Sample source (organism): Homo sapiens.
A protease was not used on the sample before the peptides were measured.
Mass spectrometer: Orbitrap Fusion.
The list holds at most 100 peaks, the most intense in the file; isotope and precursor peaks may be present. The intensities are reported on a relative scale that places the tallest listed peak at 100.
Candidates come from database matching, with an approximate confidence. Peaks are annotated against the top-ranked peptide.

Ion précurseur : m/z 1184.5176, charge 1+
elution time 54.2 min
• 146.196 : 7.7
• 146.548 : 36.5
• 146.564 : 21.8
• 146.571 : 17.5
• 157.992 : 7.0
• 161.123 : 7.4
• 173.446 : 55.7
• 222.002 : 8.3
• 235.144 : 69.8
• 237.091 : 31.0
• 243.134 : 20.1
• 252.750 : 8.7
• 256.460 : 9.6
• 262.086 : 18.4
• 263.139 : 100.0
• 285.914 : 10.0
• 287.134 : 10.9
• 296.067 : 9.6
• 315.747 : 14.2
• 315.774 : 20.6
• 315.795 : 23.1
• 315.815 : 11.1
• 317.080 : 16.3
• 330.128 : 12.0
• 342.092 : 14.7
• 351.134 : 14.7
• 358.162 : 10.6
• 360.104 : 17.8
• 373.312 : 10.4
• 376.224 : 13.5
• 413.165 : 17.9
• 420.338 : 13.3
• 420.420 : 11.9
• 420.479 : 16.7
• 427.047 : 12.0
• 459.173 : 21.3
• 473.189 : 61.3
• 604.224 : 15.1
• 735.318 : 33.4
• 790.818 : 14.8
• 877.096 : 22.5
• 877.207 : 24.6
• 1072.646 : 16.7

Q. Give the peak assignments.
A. 237.09 y2, 351.13 y3, 263.14 b2, 376.22 b3, 735.32 b6, 287.13 y3-CH4SO, 235.14 a2, 330.13 internal DDV, 342.09 internal EDD-H2O, 358.16 internal IED, 360.10 internal EDD, 459.17 internal EDDV, 473.19 internal IEDD

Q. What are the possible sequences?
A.
1) YVIEDDVNM(+15.99)A (99%)

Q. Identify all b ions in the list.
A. b2, b3 and b6.

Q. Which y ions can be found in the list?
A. y2 and y3.